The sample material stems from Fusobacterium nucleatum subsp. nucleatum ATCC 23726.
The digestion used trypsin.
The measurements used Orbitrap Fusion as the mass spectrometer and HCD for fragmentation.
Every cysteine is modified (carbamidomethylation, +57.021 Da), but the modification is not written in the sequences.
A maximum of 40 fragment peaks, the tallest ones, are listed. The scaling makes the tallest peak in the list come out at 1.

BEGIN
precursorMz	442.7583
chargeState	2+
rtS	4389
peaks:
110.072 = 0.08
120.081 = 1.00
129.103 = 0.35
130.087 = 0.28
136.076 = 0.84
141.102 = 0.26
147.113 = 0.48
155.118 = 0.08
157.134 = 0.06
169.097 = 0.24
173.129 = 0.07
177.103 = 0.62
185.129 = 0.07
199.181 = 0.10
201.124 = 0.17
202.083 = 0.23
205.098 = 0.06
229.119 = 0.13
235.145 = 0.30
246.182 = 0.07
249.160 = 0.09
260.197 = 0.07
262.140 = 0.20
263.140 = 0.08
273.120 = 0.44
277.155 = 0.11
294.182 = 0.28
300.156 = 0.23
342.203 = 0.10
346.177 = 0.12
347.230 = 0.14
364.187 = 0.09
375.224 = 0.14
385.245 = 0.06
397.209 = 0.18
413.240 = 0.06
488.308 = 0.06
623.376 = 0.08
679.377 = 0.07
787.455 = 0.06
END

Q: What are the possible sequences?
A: PAIDILDK
Probability: 0.99

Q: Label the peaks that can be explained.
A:
- y1-H2O, 129.103
- y1-NH3, 130.087
- a2, 141.102
- y1, 147.113
- b2, 169.097
- y2, 262.140
- int(AID), 300.156
- int(IDI), 342.203
- y3, 375.224
- b4, 397.209
- int(AIDI), 413.240
- y4, 488.308
- b6, 623.376
- y7, 787.455

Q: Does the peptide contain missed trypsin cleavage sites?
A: The peptide contains none.

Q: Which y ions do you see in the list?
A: y1, y2, y3, y4 and y7.